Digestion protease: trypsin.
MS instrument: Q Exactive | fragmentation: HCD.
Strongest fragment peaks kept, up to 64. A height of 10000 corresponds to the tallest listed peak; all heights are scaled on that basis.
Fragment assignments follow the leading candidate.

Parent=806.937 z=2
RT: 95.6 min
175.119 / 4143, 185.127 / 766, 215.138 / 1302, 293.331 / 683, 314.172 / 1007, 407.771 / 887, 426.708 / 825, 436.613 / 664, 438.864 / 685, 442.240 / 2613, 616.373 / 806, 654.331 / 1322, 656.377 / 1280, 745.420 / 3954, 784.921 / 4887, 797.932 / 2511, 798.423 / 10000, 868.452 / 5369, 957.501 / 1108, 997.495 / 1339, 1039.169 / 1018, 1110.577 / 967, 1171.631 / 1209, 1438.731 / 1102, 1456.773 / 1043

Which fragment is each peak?
m/z 175.119: y1
m/z 215.138: int. LT
m/z 442.240: b4
m/z 616.373: y5
m/z 654.331: b12-H2O 2+
m/z 656.377: b6
m/z 745.420: y6
m/z 797.932: precursor-H2O 2+
m/z 798.423: precursor-NH3 2+
m/z 868.452: b8
m/z 957.501: y8
m/z 997.495: b9
m/z 1110.577: b10
m/z 1171.631: y10
m/z 1456.773: y13

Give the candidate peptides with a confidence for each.
RVGELTPDELNTLR (0.99)